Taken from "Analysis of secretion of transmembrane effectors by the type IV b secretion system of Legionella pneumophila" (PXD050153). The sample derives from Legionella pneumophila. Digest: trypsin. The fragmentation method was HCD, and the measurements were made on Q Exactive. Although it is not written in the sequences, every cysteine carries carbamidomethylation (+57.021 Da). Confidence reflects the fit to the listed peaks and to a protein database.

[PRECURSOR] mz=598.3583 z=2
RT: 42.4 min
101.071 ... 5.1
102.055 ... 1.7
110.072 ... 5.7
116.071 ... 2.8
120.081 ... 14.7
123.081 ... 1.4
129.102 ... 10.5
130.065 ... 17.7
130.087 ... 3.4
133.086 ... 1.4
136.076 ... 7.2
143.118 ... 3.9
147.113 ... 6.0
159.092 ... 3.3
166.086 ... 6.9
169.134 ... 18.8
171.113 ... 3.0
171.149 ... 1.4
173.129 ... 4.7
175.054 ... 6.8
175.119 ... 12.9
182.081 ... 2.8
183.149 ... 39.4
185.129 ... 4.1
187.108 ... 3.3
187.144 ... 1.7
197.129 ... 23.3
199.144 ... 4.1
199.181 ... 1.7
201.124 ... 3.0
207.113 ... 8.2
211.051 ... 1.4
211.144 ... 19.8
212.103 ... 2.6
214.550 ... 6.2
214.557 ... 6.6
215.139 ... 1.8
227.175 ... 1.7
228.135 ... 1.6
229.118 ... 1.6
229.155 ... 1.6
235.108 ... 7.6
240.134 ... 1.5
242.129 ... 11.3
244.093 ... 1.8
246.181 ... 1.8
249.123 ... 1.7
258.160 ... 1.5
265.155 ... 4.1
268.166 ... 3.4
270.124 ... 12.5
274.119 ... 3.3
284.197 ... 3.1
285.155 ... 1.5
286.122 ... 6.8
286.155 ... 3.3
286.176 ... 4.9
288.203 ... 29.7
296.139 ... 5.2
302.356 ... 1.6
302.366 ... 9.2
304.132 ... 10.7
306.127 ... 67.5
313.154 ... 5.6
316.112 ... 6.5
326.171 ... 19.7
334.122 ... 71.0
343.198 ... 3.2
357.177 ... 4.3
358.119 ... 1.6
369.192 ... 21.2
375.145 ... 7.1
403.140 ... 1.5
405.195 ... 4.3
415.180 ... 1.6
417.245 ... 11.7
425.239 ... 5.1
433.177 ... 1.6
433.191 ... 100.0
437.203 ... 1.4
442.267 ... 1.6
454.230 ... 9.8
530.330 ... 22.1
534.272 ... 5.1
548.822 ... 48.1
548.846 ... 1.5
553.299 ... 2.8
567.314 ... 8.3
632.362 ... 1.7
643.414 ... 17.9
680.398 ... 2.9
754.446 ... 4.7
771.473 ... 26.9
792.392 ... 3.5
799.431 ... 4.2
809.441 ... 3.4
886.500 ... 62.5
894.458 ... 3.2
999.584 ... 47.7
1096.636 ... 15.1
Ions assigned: y1 = 175.119, y2 = 288.203, y3 = 417.245, y4 = 530.330, y5 = 643.414, y6 = 771.473, y7 = 886.500, y8 = 999.584, y9 = 1096.636, y9^2+ = 548.822, b2 = 197.129, b4 = 425.239, b5 = 553.299, y6-17 = 754.446, a2 = 169.134, internal PLD = 326.171, internal LDQ = 357.177, internal PLDQ = 454.230, internal PLDQL = 567.314, internal PLDQLI = 680.398, immonium Q = 101.071, immonium E = 102.055
ID: VPLDQLIELR, probability 99%
Modifications: none
Formula: C54H94N14O16
Monoisotopic mass: 1194.6972 Da
Precursor error: +4.0 ppm
Intensity explained: 39%
Backbone bonds with an ion: 9 of 9
Source protein: Acetyl-coenzyme A carboxylase carboxyl transferase subunit alpha (accA, Q5ZXE6)